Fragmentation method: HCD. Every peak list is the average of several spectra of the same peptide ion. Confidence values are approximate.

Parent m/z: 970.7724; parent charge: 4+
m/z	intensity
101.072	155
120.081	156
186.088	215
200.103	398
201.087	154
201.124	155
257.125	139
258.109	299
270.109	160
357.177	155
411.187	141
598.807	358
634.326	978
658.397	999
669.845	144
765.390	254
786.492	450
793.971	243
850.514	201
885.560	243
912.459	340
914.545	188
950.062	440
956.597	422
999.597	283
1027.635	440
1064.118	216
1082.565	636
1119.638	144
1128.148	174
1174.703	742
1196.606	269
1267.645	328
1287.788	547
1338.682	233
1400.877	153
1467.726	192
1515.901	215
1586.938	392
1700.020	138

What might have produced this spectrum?
VTALHDQFGINAAESAQEVAQIADIIFAAVKPGIMIK [99%]

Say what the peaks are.
101.07 [imm(Q)], 120.08 [imm(F)], 186.09 [internal NA], 200.10 [internal AQ], 201.09 [internal AE], 201.12 [b2], 257.13 [internal NAA], 258.11 [internal QE], 357.18 [internal QEV], 598.81 [b11^2], 634.33 [b12^2], 658.40 [y6], 669.85 [b13^2], 765.39 [b7], 786.49 [y7], 793.97 [y15^2], 850.51 [y16^2], 885.56 [y8], 912.46 [b8], 914.55 [y17^2], 950.06 [y18^2], 956.60 [y9], 999.60 [y19^2], 1027.64 [y10], 1064.12 [y20^2], 1082.57 [b10], 1119.64 [y21-17^2], 1128.15 [y21^2], 1174.70 [y11], 1196.61 [b11], 1267.65 [b12], 1287.79 [y12], 1338.68 [b13], 1400.88 [y13], 1467.73 [b14], 1515.90 [y14], 1586.94 [y15], 1700.02 [y16]